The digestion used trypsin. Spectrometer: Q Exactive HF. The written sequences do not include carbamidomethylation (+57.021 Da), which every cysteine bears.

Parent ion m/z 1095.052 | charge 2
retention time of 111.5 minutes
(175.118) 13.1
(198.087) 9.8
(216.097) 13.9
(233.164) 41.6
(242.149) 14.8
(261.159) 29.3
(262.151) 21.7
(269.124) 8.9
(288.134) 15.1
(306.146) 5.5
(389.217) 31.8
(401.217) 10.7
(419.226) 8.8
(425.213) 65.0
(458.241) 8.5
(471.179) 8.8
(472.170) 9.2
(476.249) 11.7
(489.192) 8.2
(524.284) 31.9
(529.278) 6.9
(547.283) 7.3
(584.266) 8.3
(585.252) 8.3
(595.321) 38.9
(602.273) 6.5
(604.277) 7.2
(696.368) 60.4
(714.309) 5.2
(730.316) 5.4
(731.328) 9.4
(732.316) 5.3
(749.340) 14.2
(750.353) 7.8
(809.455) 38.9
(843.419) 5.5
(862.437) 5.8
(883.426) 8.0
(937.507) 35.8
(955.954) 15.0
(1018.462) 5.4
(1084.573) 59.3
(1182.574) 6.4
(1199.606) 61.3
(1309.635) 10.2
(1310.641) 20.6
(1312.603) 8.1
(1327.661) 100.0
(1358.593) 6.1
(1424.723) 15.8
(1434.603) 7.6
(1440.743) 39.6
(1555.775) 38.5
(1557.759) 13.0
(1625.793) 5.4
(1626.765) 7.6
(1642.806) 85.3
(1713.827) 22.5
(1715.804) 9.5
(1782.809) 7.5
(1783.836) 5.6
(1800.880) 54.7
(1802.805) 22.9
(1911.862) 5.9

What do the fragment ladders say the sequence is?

The precursor, m/z 1095.052 with charge state 2+, has neutral mass 2188.089 Da.

y ladder (C-terminus first), start = water + proton (19.018):
y1 175.118: +156.100 = R
y2 262.151: +87.033 = S
y3 425.213: +163.062 = Y
y4 524.284: +99.071 = V
y5 595.321: +71.037 = A
y6 696.368: +101.047 = T
y7 809.455: +113.087 = L/I
y8 937.507: +128.052 = Q
y9 1084.573: +147.066 = F
y10 1199.606: +115.033 = D
y11 1327.661: +128.055 = Q
y12 1440.743: +113.082 = L/I
y13 1555.775: +115.032 = D
y14 1642.806: +87.031 = S
y15 1713.827: +71.021 = A
From the final y ion to the full peptide (MH+): 475.27 = residues left unassigned

b ions, from the N-terminus, starting at a proton (1.007):
b2 261.159: +260.152 = tentatively F + L/I, order unknown
b3 389.217: +128.058 = Q
b4 476.249: +87.032 = S
b5 547.283: +71.034 = A
b7 749.340: +202.057 = tentatively D + S, order unknown
b8 862.437: +113.097 = L/I

These singly charged ions give only part of the sequence: <260.152>QSASDLQDFQLTAVYSR. Any L could be I.

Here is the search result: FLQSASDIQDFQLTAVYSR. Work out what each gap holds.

260.152 = FL (calculated 260.152)
The whole peptide comes to 2188.080 Da, against 2188.089 measured.

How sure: 0.99
Marked peaks: 175.118: y1; 198.087: internal QS-H2O; 216.097: internal QS; 233.164: a2; 242.149: internal LQ; 261.159: b2; 262.151: y2; 389.217: b3; 425.213: y3; 458.241: b4-H2O; 476.249: b4; 524.284: y4; 529.278: b5-H2O; 547.283: b5; 595.321: y5; 696.368: y6; 731.328: b7-H2O; 732.316: b7-NH3; 749.340: b7; 809.455: y7; 862.437: b8; 937.507: y8; 955.954: y17-H2O 2+; 1084.573: y9; 1182.574: y10-NH3; 1199.606: y10; 1309.635: y11-H2O; 1310.641: y11-NH3; 1327.661: y11; 1440.743: y12; 1555.775: y13; 1625.793: y14-NH3; 1642.806: y14; 1713.827: y15; 1783.836: y16-NH3; 1800.880: y16